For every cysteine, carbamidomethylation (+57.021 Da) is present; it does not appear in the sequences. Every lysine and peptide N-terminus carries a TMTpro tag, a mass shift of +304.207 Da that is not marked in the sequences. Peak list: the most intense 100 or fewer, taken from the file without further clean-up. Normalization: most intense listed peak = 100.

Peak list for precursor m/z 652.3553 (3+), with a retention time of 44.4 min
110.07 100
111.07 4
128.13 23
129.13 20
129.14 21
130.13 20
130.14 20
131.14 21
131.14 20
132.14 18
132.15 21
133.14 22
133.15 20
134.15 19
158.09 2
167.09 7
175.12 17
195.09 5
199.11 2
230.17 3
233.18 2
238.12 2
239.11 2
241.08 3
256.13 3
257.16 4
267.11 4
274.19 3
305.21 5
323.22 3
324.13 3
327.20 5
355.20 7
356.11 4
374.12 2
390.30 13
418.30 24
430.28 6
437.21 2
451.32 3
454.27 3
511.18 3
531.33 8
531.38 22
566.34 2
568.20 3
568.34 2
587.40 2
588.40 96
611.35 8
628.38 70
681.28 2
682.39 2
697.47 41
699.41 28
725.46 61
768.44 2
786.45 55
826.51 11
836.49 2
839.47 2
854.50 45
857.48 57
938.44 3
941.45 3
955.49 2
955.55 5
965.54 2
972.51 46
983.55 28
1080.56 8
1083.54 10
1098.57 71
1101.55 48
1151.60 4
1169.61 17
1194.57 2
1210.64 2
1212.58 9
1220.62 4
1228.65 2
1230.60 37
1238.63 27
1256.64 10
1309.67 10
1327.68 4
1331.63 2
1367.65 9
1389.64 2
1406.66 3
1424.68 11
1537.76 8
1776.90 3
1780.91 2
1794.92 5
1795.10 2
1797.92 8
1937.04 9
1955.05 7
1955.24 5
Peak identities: 110.07: Imm-H; 111.07: Imm-H+i; 128.13: reporter ion; 129.13: reporter ion; 129.14: reporter ion; 130.13: reporter ion; 130.14: reporter ion; 131.14: reporter ion; 131.14: reporter ion; 132.14: reporter ion; 132.15: reporter ion; 133.14: reporter ion; 133.15: reporter ion; 134.15: reporter ion; 158.09: y1-17; 167.09: int(GH-28); 175.12: y1; 195.09: int(GH); 199.11: int(PT); 238.12: int(SAP-18); 239.11: int(HE-28); 256.13: int(SAP); 257.16: y2-17; 267.11: int(HE); 274.19: y2; 305.21: cleaved tag; 324.13: int(GHE); 355.20: int(PTGV); 356.11: int(EED-18); 374.12: int(EED); 390.30: a1; 418.30: b1; 430.28: y4; 437.21: int(IGHE); 454.27: int(PTGVV); 511.18: int(HEED); 531.33: y5; 531.38: b2; 588.40: b3; 611.35: y6-17; 628.38: y6; 682.39: y7-17; 697.47: a4; 699.41: y7; 725.46: b4; 768.44: y8-18; 786.45: y8; 826.51: a5; 836.49: b5-18; 839.47: y9-18; 854.50: b5; 857.48: y9; 955.49: y10-17; 955.55: a6; 965.54: b6-18; 972.51: y10; 983.55: b6; 1080.56: b7-18; 1083.54: y11-18; 1098.57: b7; 1101.55: y11; 1151.60: b8-18; 1169.61: b8; 1212.58: y12-18; 1228.65: a9; 1230.60: y12; 1238.63: b9-18; 1256.64: b9; 1309.67: b10-18; 1327.68: b10; 1367.65: y13; 1406.66: y14-18; 1424.68: y14; 1537.76: y15; 1955.05: parent
Putative peptide: IIGHEEDASAPTGVVR
Confidence in the match: 99%
Other possibilities: none
Mods: only the fixed ones; Precursor error: -0.2 ppm; Backbone bonds with an ion: 14 of 15; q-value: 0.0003; Source protein: Immunity-related GTPase family M protein (Irgm, Q6AYC2); Protein positions: 100-115

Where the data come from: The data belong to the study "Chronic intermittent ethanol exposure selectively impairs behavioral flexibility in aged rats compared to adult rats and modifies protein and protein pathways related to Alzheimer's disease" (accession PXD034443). Organism: Rattus norvegicus. Experimental condition: material: hippocampus; time: aged (70 weeks old at start); tmt mix: ethanol gavage and water gavage rats; fraction: 18. Cleaved with trypsin. What were the spectra measured on? Q Exactive HF.